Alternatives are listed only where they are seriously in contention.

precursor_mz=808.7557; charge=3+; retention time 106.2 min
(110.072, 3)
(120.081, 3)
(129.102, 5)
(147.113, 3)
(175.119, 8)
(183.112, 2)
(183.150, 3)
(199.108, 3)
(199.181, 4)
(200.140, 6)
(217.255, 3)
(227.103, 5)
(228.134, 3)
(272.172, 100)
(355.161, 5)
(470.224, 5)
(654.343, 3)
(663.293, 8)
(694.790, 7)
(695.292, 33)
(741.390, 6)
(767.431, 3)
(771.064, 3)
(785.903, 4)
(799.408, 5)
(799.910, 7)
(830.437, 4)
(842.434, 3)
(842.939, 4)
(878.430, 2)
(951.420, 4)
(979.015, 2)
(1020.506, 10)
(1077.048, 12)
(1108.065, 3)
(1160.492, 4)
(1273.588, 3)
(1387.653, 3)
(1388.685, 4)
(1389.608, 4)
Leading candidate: IPEQSVLLLHAC(cam)AHNPTGVDPR
Match probability: 0.90
Not ruled out: none in contention
Modified residues: carbamidomethylation on C12 | Formula: C105H170N32O32S | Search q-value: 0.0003 | Protein: Aspartate aminotransferase, mitochondrial (GOT2, P00505) | Observed mass: 2423.245 Da | Residues whose order the peaks leave open: P2-Q4, S5-V6, L8-N15, P16-D20
Identified fragments:
ion	m/z
y_1 +R	175.119
y_2 +P	272.172
y_7	741.390
y_18^2	979.015
y_21^3 +PEQ	771.064
b_6	654.343
b_7 +L	767.431
b_15^2	842.434
b_20^2	1077.048
a_2	183.150
internal PT	199.108
internal PE	227.103
internal PEQ	355.161
internal PTGVD	470.224
imm H	110.072
b_15^2+i	842.939

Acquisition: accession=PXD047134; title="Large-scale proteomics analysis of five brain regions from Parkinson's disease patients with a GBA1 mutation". The specimen is from Homo sapiens. The sample: material: brain tissue; clinical group: idiopathic Parkinson's disease. Cleaved with trypsin. Which instrument and fragmentation? Q Exactive HF and HCD.